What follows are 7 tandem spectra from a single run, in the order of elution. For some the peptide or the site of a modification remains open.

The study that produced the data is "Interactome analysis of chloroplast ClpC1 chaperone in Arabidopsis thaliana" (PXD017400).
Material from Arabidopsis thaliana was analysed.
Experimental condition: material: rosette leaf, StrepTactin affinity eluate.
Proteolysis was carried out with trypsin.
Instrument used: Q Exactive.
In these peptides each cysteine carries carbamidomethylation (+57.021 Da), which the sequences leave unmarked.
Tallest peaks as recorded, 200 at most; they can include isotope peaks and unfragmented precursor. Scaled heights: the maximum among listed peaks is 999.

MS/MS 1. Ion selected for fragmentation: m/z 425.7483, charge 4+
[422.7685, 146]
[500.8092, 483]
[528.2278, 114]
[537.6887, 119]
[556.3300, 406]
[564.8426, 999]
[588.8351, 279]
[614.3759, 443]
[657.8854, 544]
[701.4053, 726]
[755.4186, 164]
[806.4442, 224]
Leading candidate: ANLSSVQIDRELKVK
Est. probability: 0.90
Runners-up: none
Precursor error: +0.7 ppm
Bond coverage: 5 of 14
Observed mass: 1698.964 Da
Residues the ladder does not order: A1-L3, I8-K15
Peak assignments:
y(8)²⁺: 500.81
y(9)²⁺: 564.84
y(10)²⁺: 614.38
y(11)²⁺: 657.89
y(12)²⁺: 701.41
y(9)-NH3²⁺: 556.33
y(14)-NH3²⁺: 806.44

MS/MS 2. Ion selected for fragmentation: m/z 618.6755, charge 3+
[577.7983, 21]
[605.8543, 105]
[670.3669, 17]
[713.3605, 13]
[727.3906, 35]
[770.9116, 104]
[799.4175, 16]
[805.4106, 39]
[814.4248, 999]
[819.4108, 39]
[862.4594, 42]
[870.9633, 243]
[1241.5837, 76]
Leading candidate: ILSSNEPILRDNDVLR
Est. probability: 0.90
Runners-up: none
Precursor error: +2.2 ppm
Bond coverage: 6 of 15
Observed mass: 1853.005 Da
Residues the ladder does not order: P7-R16
Peak assignments:
y(10)²⁺: 605.85
y(11)²⁺: 670.37
y(12)²⁺: 727.39
y(13)²⁺: 770.91
y(14)²⁺: 814.42
y(15)²⁺: 870.96
y(6)-H2O: 713.36
y(14)-H2O²⁺: 805.41
y(15)-NH3²⁺: 862.46

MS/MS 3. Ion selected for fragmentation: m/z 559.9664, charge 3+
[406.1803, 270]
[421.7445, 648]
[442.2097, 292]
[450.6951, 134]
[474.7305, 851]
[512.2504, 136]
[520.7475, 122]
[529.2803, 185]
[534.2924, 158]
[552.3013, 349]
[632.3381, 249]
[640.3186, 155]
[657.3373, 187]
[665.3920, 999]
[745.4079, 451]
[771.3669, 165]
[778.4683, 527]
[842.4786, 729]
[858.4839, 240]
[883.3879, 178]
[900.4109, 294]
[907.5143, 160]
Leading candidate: KSANQQNEILEYLK
Est. probability: 0.90
Runners-up: none
Precursor error: +2.4 ppm
Bond coverage: 6 of 13
Observed mass: 1676.877 Da
Residues the ladder does not order: K1-Q5, E11-K14
Peak assignments:
y(4): 552.30
y(5): 665.39
y(6): 778.47
y(7): 907.51
b(5): 529.28
b(6): 657.34
b(7): 771.37
b(8): 900.41
y(4)-H2O: 534.29
b(5)-NH3: 512.25
b(8)-NH3: 883.39

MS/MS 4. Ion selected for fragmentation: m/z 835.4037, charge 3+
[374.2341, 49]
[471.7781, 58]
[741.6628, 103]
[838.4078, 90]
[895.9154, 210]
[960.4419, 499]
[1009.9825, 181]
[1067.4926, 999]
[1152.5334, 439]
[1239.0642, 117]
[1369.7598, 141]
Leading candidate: SLGIDVEDTGVSSYYSAGSEVGRR
Est. probability: 0.90
Runners-up: none
Precursor error: +2.6 ppm
Bond coverage: 6 of 23
Observed mass: 2503.189 Da
Residues the ladder does not order: S1-L2, G3-I4, T9-R24
Peak assignments:
y(16)²⁺: 838.41
y(17)²⁺: 895.92
y(18)²⁺: 960.44
y(19)²⁺: 1009.98
y(20)²⁺: 1067.49
y(22)²⁺: 1152.53

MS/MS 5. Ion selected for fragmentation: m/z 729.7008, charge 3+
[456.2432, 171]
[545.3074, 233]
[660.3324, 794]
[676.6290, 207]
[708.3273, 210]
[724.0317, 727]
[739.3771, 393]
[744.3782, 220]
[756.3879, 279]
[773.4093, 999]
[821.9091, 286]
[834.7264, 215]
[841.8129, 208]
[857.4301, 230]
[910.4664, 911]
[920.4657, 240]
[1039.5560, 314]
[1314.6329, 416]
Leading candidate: (pyro)-QGEGLNKYYLQHLDELQR
Est. probability: 0.90
Runners-up: none
Precursor error: +2.3 ppm
Bond coverage: 5 of 17
Observed mass: 2186.081 Da
Residues the ladder does not order: Q1-K7, Y8-Q11, E15-R18
Peak assignments:
y(4): 545.31
y(5): 660.33
y(6): 773.41
y(7): 910.47
y(11)²⁺: 739.38
b(14)²⁺: 821.91
y(6)-NH3: 756.39
precursor-NH3³⁺: 724.03

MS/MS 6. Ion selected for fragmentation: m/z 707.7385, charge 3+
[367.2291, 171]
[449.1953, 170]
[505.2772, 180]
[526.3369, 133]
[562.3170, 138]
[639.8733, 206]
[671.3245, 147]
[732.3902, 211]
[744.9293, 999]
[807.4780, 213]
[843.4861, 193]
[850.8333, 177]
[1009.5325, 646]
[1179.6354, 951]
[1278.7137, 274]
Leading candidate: VKEYIPIVGISDFNKLSAK
Est. probability: 0.90
Runners-up: none
Precursor error: +2.6 ppm
Bond coverage: 5 of 18
Observed mass: 2120.194 Da
Residues the ladder does not order: V1-I5, P6-I7, G9-I10, S11-D12, F13-K19
Peak assignments:
y(7): 807.48
y(9): 1009.53
y(9)²⁺: 505.28
y(11): 1179.64
y(12): 1278.71
y(14)²⁺: 744.93
b(7): 843.49

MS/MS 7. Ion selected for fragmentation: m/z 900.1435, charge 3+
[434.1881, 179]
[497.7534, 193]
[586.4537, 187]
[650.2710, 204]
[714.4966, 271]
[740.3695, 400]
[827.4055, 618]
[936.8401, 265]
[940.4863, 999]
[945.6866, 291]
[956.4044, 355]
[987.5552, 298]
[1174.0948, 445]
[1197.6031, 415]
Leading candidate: VLEKEAFGLAAKDESGILSPFSFSR
Est. probability: 0.60
Runners-up: none
Observed mass: 2697.409 Da
Peak assignments:
y(6): 740.37
y(7): 827.41
y(8): 940.49
y(11): 1197.60
b(9): 987.56